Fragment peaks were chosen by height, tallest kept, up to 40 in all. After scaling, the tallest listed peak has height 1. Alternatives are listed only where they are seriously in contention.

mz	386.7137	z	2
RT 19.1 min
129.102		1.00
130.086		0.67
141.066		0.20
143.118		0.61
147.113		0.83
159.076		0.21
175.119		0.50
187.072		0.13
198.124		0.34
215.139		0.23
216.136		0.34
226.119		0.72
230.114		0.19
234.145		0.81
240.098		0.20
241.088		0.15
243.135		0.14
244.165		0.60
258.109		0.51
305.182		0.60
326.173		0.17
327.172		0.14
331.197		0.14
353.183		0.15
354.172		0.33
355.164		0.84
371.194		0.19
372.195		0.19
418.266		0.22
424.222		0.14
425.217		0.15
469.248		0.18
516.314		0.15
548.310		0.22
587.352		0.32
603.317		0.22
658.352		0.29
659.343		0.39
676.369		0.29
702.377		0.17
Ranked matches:
1. QEPIASK | 0.98
Modified residues: none; Elemental formula: C33H57N9O12; Calculated monoisotopic mass: 771.4127 Da; Error: +0.2 ppm; Intensity explained: 45%; Bonds covered: 5 of 6; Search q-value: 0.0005; Taxon: Mus musculus; Measured neutral mass: 771.413 Da
Interpreted peaks: [(129.102, "y1-H2O"), (130.086, "y1-NH3"), (147.113, "y1"), (216.136, "y2-H2O"), (230.114, "a2"), (234.145, "y2"), (240.098, "b2-H2O"), (258.109, "b2"), (305.182, "y3"), (355.164, "b3"), (418.266, "y4")]

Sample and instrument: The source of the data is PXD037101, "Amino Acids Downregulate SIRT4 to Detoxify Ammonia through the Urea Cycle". Organism of origin: Mus musculus. Sample conditions: material: liver; extract: carbamyl-lysine peptide immunoenrichment. The enzyme used for digestion was trypsin. Measured on Orbitrap Fusion Lumos (HCD).